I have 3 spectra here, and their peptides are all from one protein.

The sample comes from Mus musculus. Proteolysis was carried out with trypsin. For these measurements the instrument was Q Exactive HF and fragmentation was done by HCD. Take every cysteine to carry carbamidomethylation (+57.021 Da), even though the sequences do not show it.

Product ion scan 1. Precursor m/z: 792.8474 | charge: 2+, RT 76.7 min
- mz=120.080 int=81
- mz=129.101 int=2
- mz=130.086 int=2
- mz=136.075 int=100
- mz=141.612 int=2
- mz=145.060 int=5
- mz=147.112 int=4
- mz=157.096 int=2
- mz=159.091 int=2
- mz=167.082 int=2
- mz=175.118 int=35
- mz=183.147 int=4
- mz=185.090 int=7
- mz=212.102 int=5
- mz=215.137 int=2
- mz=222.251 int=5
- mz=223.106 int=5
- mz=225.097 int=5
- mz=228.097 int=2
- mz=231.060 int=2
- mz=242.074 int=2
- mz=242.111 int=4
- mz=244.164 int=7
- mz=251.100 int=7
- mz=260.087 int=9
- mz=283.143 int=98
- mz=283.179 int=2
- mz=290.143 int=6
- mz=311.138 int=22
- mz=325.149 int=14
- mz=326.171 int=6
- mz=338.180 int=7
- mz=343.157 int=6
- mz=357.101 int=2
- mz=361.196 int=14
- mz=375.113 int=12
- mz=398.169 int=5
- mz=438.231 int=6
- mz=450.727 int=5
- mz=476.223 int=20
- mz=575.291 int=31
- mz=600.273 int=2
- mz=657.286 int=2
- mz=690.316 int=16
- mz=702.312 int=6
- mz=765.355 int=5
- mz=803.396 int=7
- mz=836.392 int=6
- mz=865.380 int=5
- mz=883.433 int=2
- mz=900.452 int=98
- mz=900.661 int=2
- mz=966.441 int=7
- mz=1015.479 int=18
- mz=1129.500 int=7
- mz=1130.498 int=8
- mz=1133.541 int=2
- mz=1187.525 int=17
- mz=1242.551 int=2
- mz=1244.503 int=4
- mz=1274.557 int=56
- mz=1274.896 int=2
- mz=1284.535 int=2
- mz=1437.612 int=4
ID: FYSGDDPLDVWDR [0.99]
Fragment matches: 120.080 -> immonium F, 136.075 -> immonium Y, 145.060 -> internal SG, 159.091 -> immonium W, 175.118 -> y1, 223.106 -> internal YS-CO, 231.060 -> internal DD, 242.074 -> internal SGD-H2O, 251.100 -> internal YS, 260.087 -> internal SGD, 283.143 -> a2, 290.143 -> y2, 311.138 -> b2, 326.171 -> internal DPL, 375.113 -> internal SGDD, 398.169 -> b3, 450.727 -> y7++, 476.223 -> y3, 575.291 -> y4, 690.316 -> y5, 803.396 -> y6, 883.433 -> y7-NH3, 900.452 -> y7, 1015.479 -> y8, 1130.498 -> y9, 1187.525 -> y10, 1274.557 -> y11, 1437.612 -> y12

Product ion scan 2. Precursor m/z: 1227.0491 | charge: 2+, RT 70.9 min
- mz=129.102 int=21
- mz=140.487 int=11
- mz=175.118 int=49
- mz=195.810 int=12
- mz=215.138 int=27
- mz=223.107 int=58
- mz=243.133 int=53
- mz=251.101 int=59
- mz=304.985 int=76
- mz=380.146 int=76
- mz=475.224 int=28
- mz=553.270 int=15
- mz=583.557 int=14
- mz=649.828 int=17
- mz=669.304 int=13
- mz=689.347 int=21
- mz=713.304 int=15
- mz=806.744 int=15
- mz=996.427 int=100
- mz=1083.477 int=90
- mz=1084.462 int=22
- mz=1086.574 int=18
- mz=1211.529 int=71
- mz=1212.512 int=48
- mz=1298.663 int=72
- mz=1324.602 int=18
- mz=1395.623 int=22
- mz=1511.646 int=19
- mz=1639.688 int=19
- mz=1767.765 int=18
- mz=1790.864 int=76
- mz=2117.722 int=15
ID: LELTNDGAEDAIQSPWCSQYR [0.99]
Fragment matches: 175.118 -> y1, 215.138 -> a2, 243.133 -> b2, 553.270 -> y4, 669.304 -> b6-NH3, 713.304 -> y5, 996.427 -> y7, 1083.477 -> y8, 1211.529 -> y9, 1324.602 -> y10, 1395.623 -> y11, 1639.688 -> y13, 1767.765 -> y15

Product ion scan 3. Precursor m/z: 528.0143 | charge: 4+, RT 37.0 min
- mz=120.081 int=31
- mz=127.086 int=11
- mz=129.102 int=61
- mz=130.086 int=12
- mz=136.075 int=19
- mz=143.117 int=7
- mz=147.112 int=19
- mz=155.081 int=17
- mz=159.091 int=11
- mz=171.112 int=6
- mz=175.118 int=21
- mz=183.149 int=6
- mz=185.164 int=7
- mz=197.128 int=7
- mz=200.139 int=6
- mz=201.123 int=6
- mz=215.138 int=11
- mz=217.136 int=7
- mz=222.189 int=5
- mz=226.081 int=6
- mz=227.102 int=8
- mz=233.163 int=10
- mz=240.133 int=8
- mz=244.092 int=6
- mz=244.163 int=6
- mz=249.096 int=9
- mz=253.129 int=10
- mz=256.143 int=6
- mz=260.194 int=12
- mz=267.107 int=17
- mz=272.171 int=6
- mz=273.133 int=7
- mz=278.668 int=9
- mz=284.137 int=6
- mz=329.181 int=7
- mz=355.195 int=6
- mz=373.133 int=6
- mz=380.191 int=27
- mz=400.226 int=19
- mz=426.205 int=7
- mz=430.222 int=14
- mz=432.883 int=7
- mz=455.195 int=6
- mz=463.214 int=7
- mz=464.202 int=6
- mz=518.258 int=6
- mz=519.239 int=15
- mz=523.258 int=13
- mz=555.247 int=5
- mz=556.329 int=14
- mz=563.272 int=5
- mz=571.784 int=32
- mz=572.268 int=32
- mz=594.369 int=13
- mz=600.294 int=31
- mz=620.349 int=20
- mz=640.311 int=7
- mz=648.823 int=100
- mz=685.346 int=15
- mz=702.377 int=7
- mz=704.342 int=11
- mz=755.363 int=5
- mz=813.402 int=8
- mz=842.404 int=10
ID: AKENELQPGPWSTDRPAGR [0.99]
Fragment matches: 127.086 -> internal PG-CO, 155.081 -> internal PG, 159.091 -> immonium W, 175.118 -> y1, 200.139 -> b2, 226.081 -> internal EN-H2O, 244.092 -> internal EN, 256.143 -> internal PW-CO, 278.668 -> y5++, 284.137 -> internal PW, 329.181 -> b3, 373.133 -> internal ENE, 380.191 -> internal QPGP, 400.226 -> y4, 430.222 -> y8++, 432.883 -> y12+++, 523.258 -> y9++, 555.247 -> b5-NH3, 556.329 -> y5, 563.272 -> y10-NH3++, 571.784 -> y10++, 572.268 -> b5, 600.294 -> y11++, 640.311 -> y12-NH3++, 648.823 -> y12++, 685.346 -> b6, 704.342 -> y13-NH3++, 755.363 -> y7-NH3, 813.402 -> b7, 842.404 -> y8-NH3

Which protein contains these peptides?
Mitotic checkpoint serine/threonine-protein kinase BUB1 beta (Bub1b, Q9Z1S0).

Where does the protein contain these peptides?
FYSGDDPLDVWDR (62-74), AKENELQPGPWSTDRPAGR (296-314), LELTNDGAEDAIQSPWCSQYR (696-716).

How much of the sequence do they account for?
Sequence coverage is 5% (53 of 1052 residues).